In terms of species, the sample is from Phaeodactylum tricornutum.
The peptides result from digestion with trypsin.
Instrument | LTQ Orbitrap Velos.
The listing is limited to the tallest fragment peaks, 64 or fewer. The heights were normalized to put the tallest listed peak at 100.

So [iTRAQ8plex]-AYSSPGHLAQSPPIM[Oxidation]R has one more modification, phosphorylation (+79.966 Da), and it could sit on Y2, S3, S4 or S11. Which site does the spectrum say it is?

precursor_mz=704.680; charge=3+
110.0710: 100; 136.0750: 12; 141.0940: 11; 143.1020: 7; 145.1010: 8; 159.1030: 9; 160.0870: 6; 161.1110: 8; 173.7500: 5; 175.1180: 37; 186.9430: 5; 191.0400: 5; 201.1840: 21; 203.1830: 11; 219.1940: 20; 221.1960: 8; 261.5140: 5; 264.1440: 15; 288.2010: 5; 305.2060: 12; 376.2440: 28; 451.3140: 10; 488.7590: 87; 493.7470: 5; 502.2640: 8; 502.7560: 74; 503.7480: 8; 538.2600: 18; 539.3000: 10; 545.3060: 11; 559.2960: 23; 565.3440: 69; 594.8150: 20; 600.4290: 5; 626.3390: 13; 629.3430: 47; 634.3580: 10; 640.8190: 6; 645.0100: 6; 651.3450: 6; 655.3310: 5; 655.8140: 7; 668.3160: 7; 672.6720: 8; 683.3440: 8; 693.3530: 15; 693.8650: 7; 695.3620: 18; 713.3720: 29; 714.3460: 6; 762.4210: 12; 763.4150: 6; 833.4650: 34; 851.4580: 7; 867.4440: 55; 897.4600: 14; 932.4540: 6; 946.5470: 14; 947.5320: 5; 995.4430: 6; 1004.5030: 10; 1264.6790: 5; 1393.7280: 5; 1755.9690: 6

With the modification on S11 there is a fit to b7²⁺ at 502.7560, b4 at 713.3720 and b6 at 867.4440; with it on S4 there is not. There is a fit between b7²⁺ at 502.7560, b4 at 713.3720 and b6 at 867.4440 and S11, and none between b7²⁺ at 502.7560, b4 at 713.3720 and b6 at 867.4440 and S3. b7²⁺ at 502.7560, b4 at 713.3720 and b6 at 867.4440 will fit S11 but will not fit Y2. The position is S11, as in [iTRAQ8plex]-AYSSPGHLAQS[Phospho]PPIM[Oxidation]R.

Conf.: firm
Fragment ions:
110.07 → imm(H)
136.08 → imm(Y)
175.12 → y1
376.24 → b1
493.75 → b7-H2O²⁺
502.76 → b7²⁺
559.30 → b8²⁺
565.34 → y5-CH4SO
594.82 → b9²⁺
626.34 → b3
629.34 → y5
651.35 → y12-H3PO4²⁺
683.34 → parent-CH4SO³⁺
693.35 → b11-H3PO4²⁺
695.36 → b4-H2O
713.37 → b4
867.44 → b6
897.46 → y8-H3PO4
1004.50 → b7